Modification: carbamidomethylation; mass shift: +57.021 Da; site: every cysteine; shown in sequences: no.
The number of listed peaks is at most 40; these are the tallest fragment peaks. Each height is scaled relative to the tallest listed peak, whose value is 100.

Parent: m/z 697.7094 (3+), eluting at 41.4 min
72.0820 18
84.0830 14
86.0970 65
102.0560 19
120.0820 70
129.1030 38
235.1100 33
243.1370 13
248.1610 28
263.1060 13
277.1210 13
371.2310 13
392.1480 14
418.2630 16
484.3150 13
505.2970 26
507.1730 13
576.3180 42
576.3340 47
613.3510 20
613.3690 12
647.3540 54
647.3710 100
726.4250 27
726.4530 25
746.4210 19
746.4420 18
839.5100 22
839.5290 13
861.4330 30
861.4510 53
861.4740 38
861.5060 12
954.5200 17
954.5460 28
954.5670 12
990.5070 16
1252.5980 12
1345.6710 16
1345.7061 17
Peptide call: LKELELIDFEDVAASGLTK
Estimated probability: 99%
Molecular formula: C94H155N21O32
Calculated mass: 2090.1147 Da
Error: -4.0 ppm
Bond coverage: 14 of 18
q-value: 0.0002
From protein: Small ribosomal subunit protein uS2 (rpsB, A0ABN8UUG4)
Taxon: Streptomyces globisporus
Observed mass: 2090.106 Da
Ion assignments:
72.0820 imm V
86.0970 imm L/I
102.0560 imm E
120.0820 imm F
129.1030 y1-H2O
248.1610 y2
371.2310 b3
392.1480 internal DFE
418.2630 y4
484.3150 b4
505.2970 y5
507.1730 internal DFED
576.3340 y6
613.3510 b5
647.3710 y7
726.4530 b6
746.4420 y8
839.5290 b7
861.4740 y9
954.5460 b8
990.5070 y10
1252.5980 y12
1345.7061 b11

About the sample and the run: The origin of the sample is Streptomyces globisporus. Experimental condition: material: mycelium; setting: rhizosphere isolate of wild medicinal plants; medium: ISP-4 broth; time: 3 days growth; extract: intracellular proteins, tryptic digest. The peptides come from proteins digested with trypsin. The experiment used TripleTOF 5600 as its mass spectrometer.